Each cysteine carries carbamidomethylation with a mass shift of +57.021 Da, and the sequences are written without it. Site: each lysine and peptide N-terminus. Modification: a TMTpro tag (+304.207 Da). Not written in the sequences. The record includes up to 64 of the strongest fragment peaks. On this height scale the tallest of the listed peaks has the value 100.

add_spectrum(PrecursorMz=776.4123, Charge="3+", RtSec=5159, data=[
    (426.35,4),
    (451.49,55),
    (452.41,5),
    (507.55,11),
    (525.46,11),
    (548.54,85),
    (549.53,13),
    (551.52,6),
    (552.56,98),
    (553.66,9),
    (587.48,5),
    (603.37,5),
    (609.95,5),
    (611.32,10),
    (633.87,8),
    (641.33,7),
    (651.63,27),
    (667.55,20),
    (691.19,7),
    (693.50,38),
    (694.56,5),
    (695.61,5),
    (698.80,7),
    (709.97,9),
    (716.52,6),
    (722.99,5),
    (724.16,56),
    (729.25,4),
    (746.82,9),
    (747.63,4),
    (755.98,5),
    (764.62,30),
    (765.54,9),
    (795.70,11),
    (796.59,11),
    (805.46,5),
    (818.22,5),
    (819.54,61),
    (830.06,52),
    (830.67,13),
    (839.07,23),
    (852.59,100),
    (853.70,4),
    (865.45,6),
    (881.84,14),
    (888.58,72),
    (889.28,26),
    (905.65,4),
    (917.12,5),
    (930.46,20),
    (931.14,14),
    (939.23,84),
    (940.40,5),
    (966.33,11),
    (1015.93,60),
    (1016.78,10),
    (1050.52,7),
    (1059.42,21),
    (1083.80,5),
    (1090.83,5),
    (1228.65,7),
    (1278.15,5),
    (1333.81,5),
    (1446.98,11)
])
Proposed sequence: AMWPDGQQDITEVTK
Confidence: 99%
Elemental formula: C90[13C]14H165N21[15N]4O32S | Theoretical neutral mass: 2326.2124 Da | Bond coverage: 10 of 14 | Protein: Unconventional myosin-Ig (MYO1G, B0I1T2) | Measured neutral mass: 2326.215 Da | Stretches of unproven order: A1-M2, P4-D5, G6-Q7, T11-E12
Identified fragments: y1 = 451.49 | y2 = 552.56 | y3 = 651.63 | y5 = 881.84 | y12^2+ = 818.22 | b2 = 507.55 | b3 = 693.50 | b5 = 905.65 | b7 = 1090.83 | b8^2+ = 609.95 | b9 = 1333.81 | b9^2+ = 667.55 | b10 = 1446.98 | b10^2+ = 724.16 | b12^2+ = 839.07 | b13^2+ = 888.58 | b14^2+ = 939.23 | b12-18^2+ = 830.06 | y1 isotope = 452.41 | y2 isotope = 553.66 | b3 isotope = 694.56

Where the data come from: Material from Homo sapiens was analysed. Recorded for this sample: strain: Ramos; material: cells. The sample was digested using trypsin. Fragmentation type: CID. Low-resolution MS/MS; allow 0.5 m/z on fragment masses.